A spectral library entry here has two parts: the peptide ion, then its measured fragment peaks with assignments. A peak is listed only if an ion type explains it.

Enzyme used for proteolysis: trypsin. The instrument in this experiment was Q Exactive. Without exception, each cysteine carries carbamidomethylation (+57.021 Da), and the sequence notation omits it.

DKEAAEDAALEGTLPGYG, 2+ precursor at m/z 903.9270
127.09 <4> "internal PG-CO" | 136.08 <21> "imm(Y)" | 155.08 <32> "internal PG" | 221.09 <6> "y(2)-H2O" | 239.10 <25> "y(2)" | 296.12 <10> "y(3)" | 318.15 <23> "internal PGY" | 387.15 <2> "internal AAED"
393.18 <100> "y(4)" | 444.21 <4> "b(4)" | 506.26 <5> "y(5)" | 515.25 <2> "b(5)" | 644.29 <6> "b(6)" | 759.32 <4> "b(7)" | 830.35 <4> "b(8)" | 883.38 <3> "b(9)-H2O"
901.39 <12> "b(9)" | 1014.47 <9> "b(10)" | 1143.51 <8> "b(11)" | 1200.53 <5> "b(12)" | 1283.57 <15> "b(13)-H2O" | 1396.65 <5> "b(14)-H2O"
Estimated probability: 0.99

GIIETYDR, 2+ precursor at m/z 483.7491
86.10 <100> "imm(L/I)" | 102.06 <2> "imm(E)" | 112.09 <2> "imm(R-NH3)" | 136.08 <12> "imm(Y)" | 143.12 <60> "a(2)" | 158.09 <3> "y(1)-NH3" | 171.11 <16> "b(2)" | 175.12 <27> "y(1)"
215.14 <14> "internal IE-CO" | 237.12 <3> "internal TY-CO" | 243.13 <9> "internal IE" | 265.12 <1> "internal TY" | 273.12 <7> "y(2)-NH3" | 284.20 <2> "b(3)" | 290.15 <3> "y(2)" | 436.18 <6> "y(3)-NH3"
453.21 <9> "y(3)" | 536.25 <1> "y(4)-H2O" | 537.23 <1> "y(4)-NH3" | 554.26 <62> "y(4)" | 665.29 <28> "y(5)-H2O" | 683.30 <66> "y(5)" | 778.37 <3> "y(6)-H2O" | 796.38 <53> "y(6)"
Estimated probability: 0.95